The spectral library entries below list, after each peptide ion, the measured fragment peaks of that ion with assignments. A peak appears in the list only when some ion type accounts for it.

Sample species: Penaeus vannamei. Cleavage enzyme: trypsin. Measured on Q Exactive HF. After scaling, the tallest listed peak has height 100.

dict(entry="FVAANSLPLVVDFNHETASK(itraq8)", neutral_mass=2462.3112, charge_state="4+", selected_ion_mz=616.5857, m_z=np.array([110.072, 219.149, 247.142, 318.179, 451.312, 488.767, 538.347, 590.300, 609.388, 676.836, 686.343, 710.432, 717.354, 726.369, 775.912, 832.453, 839.476, 880.976, 976.531]), abundance=np.array([63, 47, 24, 12, 100, 15, 27, 17, 15, 27, 12, 33, 15, 39, 26, 15, 16, 19, 14]), label=["Imm-H", "a2", "b2", "b3", "y1", "y6²⁺", "y2", "b6", "y3", "y9²⁺", "b7-NH3", "y4", "y10-H2O²⁺", "y10²⁺", "y11²⁺", "y12²⁺", "y5", "y13²⁺", "y6"])
ID confidence: confident

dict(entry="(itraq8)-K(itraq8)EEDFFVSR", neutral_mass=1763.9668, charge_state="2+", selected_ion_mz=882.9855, m_z=np.array([112.087, 158.092, 175.119, 245.123, 262.151, 361.220, 508.282, 555.810, 629.347, 655.356, 702.881, 737.504, 752.412, 770.385, 866.553, 873.981, 874.479, 899.422, 995.593, 1010.457, 1028.471, 1110.616, 1404.736]), abundance=np.array([6, 5, 46, 7, 14, 6, 7, 15, 13, 100, 17, 19, 12, 14, 8, 13, 23, 15, 6, 6, 22, 33, 4]), label=["Imm-R-NH3", "y1-NH3", "y1", "y2-NH3", "y2", "y3", "y4", "b4²⁺", "b5²⁺", "y5", "b6²⁺", "b1", "b7²⁺", "y6", "b2", "precursor-H2O²⁺", "precursor-NH3²⁺", "y7", "b3", "y8-H2O", "y8", "b4", "b6"])
ID confidence: confident

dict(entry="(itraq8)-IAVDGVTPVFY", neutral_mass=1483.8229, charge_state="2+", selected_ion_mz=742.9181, m_z=np.array([129.102, 136.075, 157.097, 169.133, 171.112, 182.081, 183.113, 197.128, 199.108, 201.124, 219.149, 247.145, 280.165, 298.175, 305.209, 329.149, 344.197, 390.299, 418.293, 445.244, 461.339, 489.330, 525.269, 560.404, 588.400, 703.426, 760.448, 831.525, 859.516, 932.566, 942.552, 960.564, 1057.619, 1128.688, 1156.682]), abundance=np.array([4, 31, 5, 100, 5, 37, 6, 95, 9, 8, 6, 7, 5, 17, 26, 94, 25, 11, 95, 4, 4, 59, 21, 8, 48, 53, 64, 24, 69, 4, 58, 58, 5, 5, 15]), label=["GV-CO internal", "Imm-Y", "GV internal", "PV-CO internal", "AV internal", "y1", "VT-H2O internal", "PV internal", "TP internal", "VT internal", "VF-CO internal", "VF internal", "VTP-H2O internal", "VTP internal", "whole tag", "y2", "PVF internal", "a1", "b1", "TPVF internal", "a2", "b2", "y4", "a3", "b3", "b4", "b5", "a6", "b6", "a7", "b7-H2O", "b7", "b8", "a9", "b9"])
ID confidence: confident